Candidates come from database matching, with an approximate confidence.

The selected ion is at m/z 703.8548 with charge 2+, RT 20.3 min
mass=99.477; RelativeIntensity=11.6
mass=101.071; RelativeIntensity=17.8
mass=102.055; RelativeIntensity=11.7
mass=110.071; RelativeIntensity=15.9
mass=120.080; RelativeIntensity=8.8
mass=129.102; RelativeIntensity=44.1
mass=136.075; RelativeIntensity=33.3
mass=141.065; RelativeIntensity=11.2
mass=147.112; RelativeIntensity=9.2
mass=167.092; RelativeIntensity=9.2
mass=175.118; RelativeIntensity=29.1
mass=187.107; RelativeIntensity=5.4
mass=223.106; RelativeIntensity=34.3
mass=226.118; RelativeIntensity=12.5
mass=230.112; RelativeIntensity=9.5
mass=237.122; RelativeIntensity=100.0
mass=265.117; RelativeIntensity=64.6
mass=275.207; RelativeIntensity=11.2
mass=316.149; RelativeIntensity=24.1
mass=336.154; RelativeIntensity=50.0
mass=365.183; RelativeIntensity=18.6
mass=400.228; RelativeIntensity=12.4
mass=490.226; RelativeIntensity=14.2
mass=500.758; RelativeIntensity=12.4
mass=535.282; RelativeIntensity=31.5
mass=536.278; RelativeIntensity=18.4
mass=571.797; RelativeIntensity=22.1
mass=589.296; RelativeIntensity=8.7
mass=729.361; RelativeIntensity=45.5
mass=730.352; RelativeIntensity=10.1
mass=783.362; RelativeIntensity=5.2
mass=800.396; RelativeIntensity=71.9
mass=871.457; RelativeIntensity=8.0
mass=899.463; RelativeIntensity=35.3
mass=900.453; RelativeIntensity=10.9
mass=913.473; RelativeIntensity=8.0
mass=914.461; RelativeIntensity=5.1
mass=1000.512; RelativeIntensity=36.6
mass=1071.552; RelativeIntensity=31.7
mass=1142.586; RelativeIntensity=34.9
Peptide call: TYAATVAH(cam)SVSSR
Certainty: fairly high
Modified residues: carbamidomethylation on H8; Formula: C59H95N19O21; Calculated mass: 1405.6950 Da; Matched intensity: 71%; Protein: 60S ribosomal protein L32 (PTTT1_LOCUS40310, A0A8J9X6K8); Location: 95-107; Precursor neutral mass: 1405.695 Da
Assignments: a2+ 237.122 | y7+ 800.396 | b2+ 265.117 | b3+ 336.154 | y6+ 729.361 | y9+ 1000.512 | y8+ 899.463 | y11+ 1142.586 | imm. Y 136.075 | y10+ 1071.552 | y5+ 535.282 | y1+ 175.118 | y11++ 571.797 | y6++ 365.183 | y10++ 536.278 | imm. H 110.071 | b5-H2O+ 490.226 | y9++ 500.758 | b6-H2O+ 589.296 | SV internal 187.107

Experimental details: The specimen is from Phaeodactylum tricornutum. Recorded for this sample: material: cells. Enzyme used for proteolysis: trypsin. Measured on Q Exactive Plus.